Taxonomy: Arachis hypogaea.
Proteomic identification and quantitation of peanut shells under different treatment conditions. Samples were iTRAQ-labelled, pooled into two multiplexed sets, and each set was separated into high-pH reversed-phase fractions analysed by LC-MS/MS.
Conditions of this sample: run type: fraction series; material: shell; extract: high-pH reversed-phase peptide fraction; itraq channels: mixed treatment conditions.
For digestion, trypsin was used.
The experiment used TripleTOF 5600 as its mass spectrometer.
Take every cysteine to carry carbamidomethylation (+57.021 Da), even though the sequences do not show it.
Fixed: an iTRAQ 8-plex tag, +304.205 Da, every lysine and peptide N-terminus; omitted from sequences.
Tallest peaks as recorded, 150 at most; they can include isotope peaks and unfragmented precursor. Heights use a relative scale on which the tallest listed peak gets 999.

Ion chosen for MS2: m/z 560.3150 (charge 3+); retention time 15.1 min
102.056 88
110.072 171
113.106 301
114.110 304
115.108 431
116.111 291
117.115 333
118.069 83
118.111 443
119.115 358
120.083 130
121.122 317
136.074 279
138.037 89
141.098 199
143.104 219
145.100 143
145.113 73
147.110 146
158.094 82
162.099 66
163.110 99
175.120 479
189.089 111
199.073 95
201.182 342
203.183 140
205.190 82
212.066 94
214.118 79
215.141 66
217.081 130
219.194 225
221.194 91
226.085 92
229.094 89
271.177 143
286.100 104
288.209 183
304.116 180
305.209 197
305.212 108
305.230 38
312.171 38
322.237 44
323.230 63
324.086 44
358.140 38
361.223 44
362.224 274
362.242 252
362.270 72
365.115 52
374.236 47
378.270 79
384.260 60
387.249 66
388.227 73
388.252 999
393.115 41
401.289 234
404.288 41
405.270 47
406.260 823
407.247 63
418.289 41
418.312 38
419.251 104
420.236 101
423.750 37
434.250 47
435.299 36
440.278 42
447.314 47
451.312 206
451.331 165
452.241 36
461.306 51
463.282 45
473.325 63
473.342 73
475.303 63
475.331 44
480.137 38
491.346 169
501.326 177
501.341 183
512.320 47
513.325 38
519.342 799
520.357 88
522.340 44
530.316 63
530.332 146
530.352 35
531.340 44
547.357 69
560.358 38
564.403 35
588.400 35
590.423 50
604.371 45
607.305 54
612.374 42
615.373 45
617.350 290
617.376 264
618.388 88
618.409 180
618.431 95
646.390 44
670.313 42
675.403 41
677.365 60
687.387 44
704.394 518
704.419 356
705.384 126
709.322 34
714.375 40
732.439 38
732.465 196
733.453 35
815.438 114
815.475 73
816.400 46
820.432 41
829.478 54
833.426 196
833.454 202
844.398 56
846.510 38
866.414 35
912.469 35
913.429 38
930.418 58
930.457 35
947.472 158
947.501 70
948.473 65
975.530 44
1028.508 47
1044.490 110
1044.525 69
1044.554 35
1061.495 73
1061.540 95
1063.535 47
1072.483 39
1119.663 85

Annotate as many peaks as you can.
y1 175.120; y2 288.209; y3 401.289; y4 530.332; y5 617.350; y6 704.394; y7 833.426; y8 947.472; y9 1061.540; b1 406.260; b2 519.342; b3 618.409; b4 732.465; b5 846.510; b6 975.530; y1-NH3 158.094; y2-NH3 271.177; y3-NH3 384.260; y4-H2O 512.320; y7-H2O 815.438; y7-NH3 816.400; y8-NH3 930.457; y9-NH3 1044.490; b2-H2O 501.341; b5-NH3 829.478; b7-H2O 1044.554; a1 378.270; a2 491.346; a3 590.423; internal ESS 304.116; imm(E) 102.056; whole tag 305.212; reporter 113.106; reporter 114.110; reporter 115.108; reporter 116.111; reporter 117.115; reporter 118.111; reporter 119.115; reporter 121.122; y4 iso1 531.340; y8 iso1 948.473

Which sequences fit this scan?
TIVNNESSEIIR
Confidence in the match: 99%

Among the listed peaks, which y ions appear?
y1, y2, y3, y4, y5, y6, y7, y8 and y9.